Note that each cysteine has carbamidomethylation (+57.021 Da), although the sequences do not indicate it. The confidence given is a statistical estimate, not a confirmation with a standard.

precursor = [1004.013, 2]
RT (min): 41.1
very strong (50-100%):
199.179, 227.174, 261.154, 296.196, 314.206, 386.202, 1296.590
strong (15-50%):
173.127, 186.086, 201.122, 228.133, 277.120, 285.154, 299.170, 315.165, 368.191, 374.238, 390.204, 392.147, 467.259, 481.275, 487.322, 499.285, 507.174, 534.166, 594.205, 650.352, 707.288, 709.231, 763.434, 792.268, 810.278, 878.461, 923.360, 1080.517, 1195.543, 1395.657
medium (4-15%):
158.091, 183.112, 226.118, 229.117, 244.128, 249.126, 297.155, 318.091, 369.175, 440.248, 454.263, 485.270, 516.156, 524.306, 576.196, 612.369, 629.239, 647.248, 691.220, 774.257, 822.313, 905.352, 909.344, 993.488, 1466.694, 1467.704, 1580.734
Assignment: LISINAVTDSDDLM[Dioxidation]IINK
Confidence: probable, 90%
Lower-ranked matches: none close
Calculated mass: 2006.0242 Da | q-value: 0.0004 | Species: Flavobacterium johnsoniae | Precursor neutral mass: 2006.011 Da
Fragment assignments:
| m/z | ion |
|---|---|
| 261.15 | y2+ |
| 374.24 | y3+ |
| 487.32 | y4+ |
| 650.35 | y5+ |
| 763.43 | y6+ |
| 878.46 | y7+ |
| 993.49 | y8+ |
| 1080.52 | y9+ |
| 1195.54 | y10+ |
| 1296.59 | y11+ |
| 1395.66 | y12+ |
| 1466.69 | y13+ |
| 1580.73 | y14+ |
| 227.17 | b2+ |
| 314.21 | b3+ |
| 612.37 | b6+ |
| 244.13 | y2-NH3+ |
| 296.20 | b3-H2O+ |
| 524.31 | b5-NH3+ |
| 199.18 | a2+ |
| 158.09 | int NA-CO |
| 173.13 | int IS-CO |
| 183.11 | int IS-H2O |
| 186.09 | int NA |
| 201.12 | int IS |
| 228.13 | int IN |
| 229.12 | int DL |
| 249.13 | int LM[Dioxidation]-CO |
| 277.12 | int LM[Dioxidation] |
| 285.15 | int NAV |
| 297.16 | int SIN-H2O |
| 299.17 | int INA |
| 315.17 | int SIN |
| 318.09 | int DSD |
| 386.20 | int SINA |
| 390.20 | int LM[Dioxidation]I |
| 392.15 | int DLM[Dioxidation] |
| 507.17 | int DDLM[Dioxidation] |
| 1467.70 | y13+ M+1 |

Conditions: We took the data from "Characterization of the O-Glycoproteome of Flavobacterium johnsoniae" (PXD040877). This sample is of Flavobacterium johnsoniae UW101 origin. The protease used was trypsin. MS/MS acquired on Orbitrap Fusion Lumos.